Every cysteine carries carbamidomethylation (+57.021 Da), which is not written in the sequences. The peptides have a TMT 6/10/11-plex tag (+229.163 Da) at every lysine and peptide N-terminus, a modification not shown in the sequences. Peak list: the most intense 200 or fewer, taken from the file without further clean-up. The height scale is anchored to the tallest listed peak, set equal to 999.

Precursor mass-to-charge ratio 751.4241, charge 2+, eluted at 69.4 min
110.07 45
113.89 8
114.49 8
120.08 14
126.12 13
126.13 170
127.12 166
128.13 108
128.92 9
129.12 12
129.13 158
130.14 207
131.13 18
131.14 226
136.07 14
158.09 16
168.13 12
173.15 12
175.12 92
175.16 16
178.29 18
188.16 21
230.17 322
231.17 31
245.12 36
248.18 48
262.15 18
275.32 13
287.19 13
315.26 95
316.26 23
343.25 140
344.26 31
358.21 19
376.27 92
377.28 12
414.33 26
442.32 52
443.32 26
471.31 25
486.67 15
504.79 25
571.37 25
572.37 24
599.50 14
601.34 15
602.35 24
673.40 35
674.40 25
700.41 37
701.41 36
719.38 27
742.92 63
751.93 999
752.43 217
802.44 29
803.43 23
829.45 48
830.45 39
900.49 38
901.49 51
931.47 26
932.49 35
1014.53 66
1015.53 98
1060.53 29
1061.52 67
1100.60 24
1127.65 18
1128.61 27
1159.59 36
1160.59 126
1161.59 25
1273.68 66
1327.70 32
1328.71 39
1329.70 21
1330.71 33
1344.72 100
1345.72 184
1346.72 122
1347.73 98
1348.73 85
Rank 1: LVEEEANLLSR
Estimated confidence: 99%
Alternatives: -
Modifications: only the fixed ones
Elemental formula: C62[13C]4H113N16[15N]O22
Monoisotopic mass: 1500.8351 Da
Bonds covered: 9 of 10
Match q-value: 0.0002
Observed mass: 1500.834 Da
Order taken from the database: none
Matched peaks:
* 126.12 = reporter ion
* 126.13 = reporter ion
* 127.12 = reporter ion
* 128.13 = reporter ion
* 129.13 = reporter ion
* 130.14 = reporter ion
* 131.14 = reporter ion
* 158.09 = y1-NH3
* 175.12 = y1
* 230.17 = intact tag
* 231.17 = intact tag isotope
* 245.12 = y2-NH3
* 262.15 = y2
* 315.26 = a1
* 316.26 = a1 isotope
* 343.25 = b1
* 344.26 = b1 isotope
* 358.21 = y3-NH3
* 414.33 = a2
* 442.32 = b2
* 571.37 = b3
* 673.40 = y6
* 674.40 = y6 isotope
* 700.41 = b4
* 742.92 = precursor-NH3++
* 802.44 = y7
* 829.45 = b5
* 830.45 = b5 isotope
* 900.49 = b6
* 931.47 = y8
* 1014.53 = b7
* 1060.53 = y9
* 1159.59 = y10

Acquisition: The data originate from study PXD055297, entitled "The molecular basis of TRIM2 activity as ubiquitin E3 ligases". The study covers Homo sapiens and Mus musculus. Experimental condition: method: TMT isobaric labelling, high pH reversed-phase fractionation, nanoLC-MS/MS DDA; fraction: fraction 7. Digestion of the proteins employed trypsin. Precursor fragmentation: HCD.